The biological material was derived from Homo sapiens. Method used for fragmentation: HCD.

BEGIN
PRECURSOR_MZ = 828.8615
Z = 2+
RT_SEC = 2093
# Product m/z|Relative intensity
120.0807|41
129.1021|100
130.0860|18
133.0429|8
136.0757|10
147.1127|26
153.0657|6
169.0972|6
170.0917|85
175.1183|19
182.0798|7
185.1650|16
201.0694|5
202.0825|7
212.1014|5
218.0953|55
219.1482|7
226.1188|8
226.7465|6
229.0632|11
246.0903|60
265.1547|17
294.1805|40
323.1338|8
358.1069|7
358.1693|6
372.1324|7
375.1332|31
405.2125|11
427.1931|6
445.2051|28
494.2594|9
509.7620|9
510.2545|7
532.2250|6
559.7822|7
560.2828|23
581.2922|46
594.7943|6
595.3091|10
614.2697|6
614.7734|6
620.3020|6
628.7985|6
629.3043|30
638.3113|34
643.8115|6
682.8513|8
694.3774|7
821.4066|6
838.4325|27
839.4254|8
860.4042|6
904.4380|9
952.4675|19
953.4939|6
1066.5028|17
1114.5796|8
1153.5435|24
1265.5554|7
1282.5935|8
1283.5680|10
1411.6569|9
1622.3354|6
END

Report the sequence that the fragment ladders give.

Taking the precursor at m/z 828.8615 with its charge of 2+, we get a neutral mass of 1655.708 Da.

y series, reading in from the C-terminus, initial value water plus a proton (19.018):
y1 147.1127: +128.0949 = K
y2 294.1805: +147.0678 = F
y4 494.2594: +200.0789 = a gap that may be A + E (this step gives no order)
y5 581.2922: +87.0328 = S
y6 694.3774: +113.0852 = L/I
y8 838.4325: +144.0551 = a gap that may be G + S (this step gives no order)
y9 952.4675: +114.0350 = N
y10 1066.5028: +114.0353 = N
y11 1153.5435: +87.0407 = S
y12 1282.5935: +129.0500 = E
Going from the last y ion to the whole peptide (MH+): 374.12 = unidentified residues

b ladder from the N-terminus, baseline proton = 1.007:
b2 246.0903: +245.0830 = a gap that may be M + N (this step gives no order)
b3 375.1332: +129.0429 = E

These singly charged ions give only part of the sequence: <gap 245.0830>EESNN<gap 144.0551>LS<gap 200.0789>FK. L is written for L/I.

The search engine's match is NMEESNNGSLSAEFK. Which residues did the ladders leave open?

The gap of 245.0830 is NM, calculated 245.083.
The gap of 144.0551 is GS, calculated 144.053.
The gap of 200.0789 is AE, calculated 200.080.
Total: 1655.710 Da calculated, 1655.708 Da from the precursor.

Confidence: 0.99
Identified fragments:
m/z 147.1127: y1
m/z 294.1805: y2
m/z 494.2594: y4
m/z 581.2922: y5
m/z 694.3774: y6
m/z 838.4325: y8
m/z 952.4675: y9
m/z 1066.5028: y10
m/z 1153.5435: y11
m/z 1282.5935: y12
m/z 246.0903: b2
m/z 375.1332: b3
m/z 129.1021: y1-H2O
m/z 130.0860: y1-NH3
m/z 405.2125: y3-H2O
m/z 821.4066: y8-NH3
m/z 1265.5554: y12-NH3
m/z 229.0632: b2-NH3
m/z 358.1069: b3-NH3
m/z 218.0953: a2
m/z 202.0825: internal-SN
m/z 120.0807: imm F